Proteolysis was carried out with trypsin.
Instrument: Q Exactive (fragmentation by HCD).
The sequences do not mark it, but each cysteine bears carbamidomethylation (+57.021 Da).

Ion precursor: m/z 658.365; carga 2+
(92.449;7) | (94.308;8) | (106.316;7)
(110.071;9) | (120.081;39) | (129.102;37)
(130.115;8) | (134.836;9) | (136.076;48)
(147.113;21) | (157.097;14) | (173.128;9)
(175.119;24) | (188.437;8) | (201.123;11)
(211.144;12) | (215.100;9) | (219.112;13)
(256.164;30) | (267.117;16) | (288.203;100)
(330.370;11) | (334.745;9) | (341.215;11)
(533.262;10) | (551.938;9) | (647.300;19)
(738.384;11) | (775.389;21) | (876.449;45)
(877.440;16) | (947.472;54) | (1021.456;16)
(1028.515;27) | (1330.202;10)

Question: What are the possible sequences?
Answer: VGVLATKDEDIR (firm)

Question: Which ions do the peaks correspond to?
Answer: 175.12 y1+; 288.20 y2+; 647.30 y5+; 775.39 y6+; 876.45 y7+; 947.47 y8+; 157.10 b2+; 256.16 b3+; 1028.52 b10+; 129.10 a2+; 341.22 internal-GVLA

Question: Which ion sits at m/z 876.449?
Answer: The peak at m/z 876.449 belongs to y7+, i.e. the last 7 residues (TKDEDIR), charge 1+.

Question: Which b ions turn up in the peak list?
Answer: b2, b3 and b10.

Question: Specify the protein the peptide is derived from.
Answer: Hydroxylamine reductase (hcp, E6MEI8, Pseudoramibacter alactolyticus), residues 133 to 144.

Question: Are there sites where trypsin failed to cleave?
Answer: 1 found, after K7.